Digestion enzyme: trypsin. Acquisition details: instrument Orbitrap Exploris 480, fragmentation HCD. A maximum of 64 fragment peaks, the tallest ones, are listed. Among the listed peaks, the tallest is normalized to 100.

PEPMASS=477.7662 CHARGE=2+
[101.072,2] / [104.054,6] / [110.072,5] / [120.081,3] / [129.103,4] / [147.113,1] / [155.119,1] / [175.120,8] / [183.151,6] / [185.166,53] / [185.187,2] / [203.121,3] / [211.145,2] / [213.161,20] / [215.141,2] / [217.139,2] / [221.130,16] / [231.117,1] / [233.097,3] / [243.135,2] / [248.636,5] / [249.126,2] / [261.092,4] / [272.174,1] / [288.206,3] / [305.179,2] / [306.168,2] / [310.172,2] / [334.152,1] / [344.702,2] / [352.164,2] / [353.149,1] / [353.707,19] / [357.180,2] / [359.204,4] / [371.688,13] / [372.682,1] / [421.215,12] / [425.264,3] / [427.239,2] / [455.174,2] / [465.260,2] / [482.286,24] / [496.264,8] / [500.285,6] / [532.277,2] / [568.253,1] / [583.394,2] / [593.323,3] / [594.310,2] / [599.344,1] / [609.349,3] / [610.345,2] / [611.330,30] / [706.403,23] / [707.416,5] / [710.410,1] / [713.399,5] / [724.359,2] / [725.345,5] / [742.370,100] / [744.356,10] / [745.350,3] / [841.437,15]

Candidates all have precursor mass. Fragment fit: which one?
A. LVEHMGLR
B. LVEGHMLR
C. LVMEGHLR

C. The b and y ions that match come to 7 for A, 7 for B and 10 for C.

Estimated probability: 99%
Marked peaks:
y1+	175.120
y2+	288.206
y3+	425.264
y4+	482.286
y5+	611.330
y5++	306.168
y6+	742.370
y6++	371.688
y7+	841.437
b2+	213.161
y4-NH3+	465.260
y5-H2O+	593.323
y6-H2O+	724.359
y6-NH3+	725.345
a2+	185.166
int(VM-CO)	203.121
int(VM)	231.117
int(ME-CO)	233.097
int(ME)	261.092
int(MEGH)	455.174
immonium M	104.054
immonium H	110.072
Apparently also in the isolation window: TFPLHSPR, charge 2, m/z 477.76; its peaks: b2+ 249.126, y2+ 272.174, y3+ 359.204, y4+ 496.264, y5+ 609.349, y6+ 706.403